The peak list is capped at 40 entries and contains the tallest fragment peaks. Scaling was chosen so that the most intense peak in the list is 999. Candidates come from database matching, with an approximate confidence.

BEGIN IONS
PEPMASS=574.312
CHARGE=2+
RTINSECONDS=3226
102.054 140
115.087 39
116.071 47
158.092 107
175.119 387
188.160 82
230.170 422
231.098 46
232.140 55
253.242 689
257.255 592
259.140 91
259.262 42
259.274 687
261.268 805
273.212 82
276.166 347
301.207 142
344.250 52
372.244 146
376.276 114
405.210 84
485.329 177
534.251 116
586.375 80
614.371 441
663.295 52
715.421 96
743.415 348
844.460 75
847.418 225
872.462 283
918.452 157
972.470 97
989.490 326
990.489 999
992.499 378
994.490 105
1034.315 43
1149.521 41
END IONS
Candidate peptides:
- (tmt)-AALEEETR (almost certain)
PTMs: a TMT 6/10/11-plex tag on the N-terminus
Cleavages seen: 7 of 7
Observed mass: 1146.609 Da
Residues the ladder does not order: none
Annotation: 102.05 -> imm E; 158.09 -> y1-NH3; 175.12 -> y1; 230.17 -> intact tag; 259.14 -> y2-NH3; 273.21 -> a1; 276.17 -> y2; 301.21 -> b1; 344.25 -> a2; 372.24 -> b2; 405.21 -> y3; 485.33 -> b3; 534.25 -> y4; 586.38 -> a4; 614.37 -> b4; 663.30 -> y5; 715.42 -> a5; 743.42 -> b5; 844.46 -> a6; 847.42 -> y7; 872.46 -> b6

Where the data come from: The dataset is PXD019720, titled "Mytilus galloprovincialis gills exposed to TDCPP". Species: Mytilus galloprovincialis. Recorded for this sample: run type: fraction series; material: gills; mixed conditions: control, solvent control (acetone) and TDCPP 10 µg/L at 7 and 28 days; extract: high pH reversed-phase peptide fraction; fraction: fraction 1. Digestion protease: trypsin. MS used: LTQ Orbitrap Elite.